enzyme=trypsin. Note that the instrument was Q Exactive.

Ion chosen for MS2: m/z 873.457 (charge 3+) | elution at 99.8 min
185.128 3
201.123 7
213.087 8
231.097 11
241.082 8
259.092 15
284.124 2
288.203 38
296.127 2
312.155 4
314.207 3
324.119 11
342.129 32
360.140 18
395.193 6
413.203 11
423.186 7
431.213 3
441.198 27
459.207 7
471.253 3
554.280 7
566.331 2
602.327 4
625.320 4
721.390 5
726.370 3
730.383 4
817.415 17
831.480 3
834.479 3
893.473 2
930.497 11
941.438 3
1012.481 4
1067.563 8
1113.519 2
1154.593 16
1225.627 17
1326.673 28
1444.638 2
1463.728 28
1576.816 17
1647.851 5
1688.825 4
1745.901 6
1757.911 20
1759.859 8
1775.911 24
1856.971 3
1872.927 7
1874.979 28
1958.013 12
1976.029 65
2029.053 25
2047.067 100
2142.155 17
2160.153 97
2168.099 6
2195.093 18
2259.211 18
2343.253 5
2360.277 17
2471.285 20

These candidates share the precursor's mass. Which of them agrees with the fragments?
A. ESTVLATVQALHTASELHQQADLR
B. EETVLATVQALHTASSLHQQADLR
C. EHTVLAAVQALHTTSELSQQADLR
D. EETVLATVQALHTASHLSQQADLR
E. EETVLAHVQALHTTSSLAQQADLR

Choose D, EETVLATVQALHTASHLSQQADLR. Matched b and y ion counts: 3 for A, 20 for B, 5 for C, 22 for D and 11 for E.

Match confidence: confident, 99%
Ion assignments:
ion	m/z
y2	288.203
y5	602.327
y6	730.383
y7	817.415
y8	930.497
y9	1067.563
y10	1154.593
y11	1225.627
y12	1326.673
y13	1463.728
y14	1576.816
y15	1647.851
y16	1775.911
y17	1874.979
y18	1976.029
y19	2047.067
y20	2160.153
y21	2259.211
y22	2360.277
b2	259.092
b3	360.140
b4	459.207
y16-18	1757.911
y17-18	1856.971
y18-18	1958.013
y19-18	2029.053
y20-18	2142.155
y22-17	2343.253
y23-18	2471.285
b2-18	241.082
b3-18	342.129
b4-18	441.198
b5-18	554.280
b6-18	625.320
b7-18	726.370
a2	231.097
a4	431.213
internal LA	185.128
internal TV	201.123
internal TVL	314.207